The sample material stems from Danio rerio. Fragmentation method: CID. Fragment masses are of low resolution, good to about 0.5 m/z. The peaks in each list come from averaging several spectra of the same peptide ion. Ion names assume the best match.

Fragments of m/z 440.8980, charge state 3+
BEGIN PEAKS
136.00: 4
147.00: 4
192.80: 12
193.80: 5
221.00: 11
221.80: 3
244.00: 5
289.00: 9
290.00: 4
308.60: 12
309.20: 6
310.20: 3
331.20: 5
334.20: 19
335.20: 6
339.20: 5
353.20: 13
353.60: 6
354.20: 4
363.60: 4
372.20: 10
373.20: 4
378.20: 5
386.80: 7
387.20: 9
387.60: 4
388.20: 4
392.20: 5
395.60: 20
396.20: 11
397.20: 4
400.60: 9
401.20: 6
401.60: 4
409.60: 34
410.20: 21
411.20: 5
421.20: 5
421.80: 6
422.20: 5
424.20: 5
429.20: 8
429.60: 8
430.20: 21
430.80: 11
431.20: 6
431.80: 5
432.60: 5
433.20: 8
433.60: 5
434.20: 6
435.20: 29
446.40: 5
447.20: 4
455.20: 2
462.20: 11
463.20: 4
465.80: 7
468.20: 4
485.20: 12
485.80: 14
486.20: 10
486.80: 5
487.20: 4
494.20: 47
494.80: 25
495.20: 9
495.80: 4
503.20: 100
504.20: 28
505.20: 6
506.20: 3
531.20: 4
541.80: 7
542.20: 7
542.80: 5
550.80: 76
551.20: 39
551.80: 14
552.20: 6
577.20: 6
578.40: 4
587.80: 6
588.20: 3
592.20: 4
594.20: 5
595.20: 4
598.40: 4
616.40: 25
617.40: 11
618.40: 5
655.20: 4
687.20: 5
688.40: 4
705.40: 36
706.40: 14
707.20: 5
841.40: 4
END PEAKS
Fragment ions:
* 331.20 = y3
* 446.40 = y4
* 503.20 = y5
* 616.40 = y6
* 308.60 = y6++
* 430.20 = y8++
* 494.20 = y10++
* 550.80 = y11++
* 221.00 = b2
* 334.20 = b3
* 462.20 = b5
* 577.20 = b6
* 289.00 = b6++
* 705.40 = b7
* 353.20 = b7++
* 409.60 = b8++
* 429.20 = y4-NH3 or b9-H2O++
* 485.20 = y5-H2O or y10-H2O++
* 435.20 = p-H2O+++
* 136.00 = imm(Y)
* 463.20 = b5 M+1
* 504.20 = y5 M+1
* 617.40 = y6 M+1
* 706.40 = b7 M+1
Best hit: GYIGADQLGDALK - 0.99
Elemental formula: C58H93N15O20; Monoisotopic mass: 1319.6721 Da; Backbone bonds with an ion: 8 of 12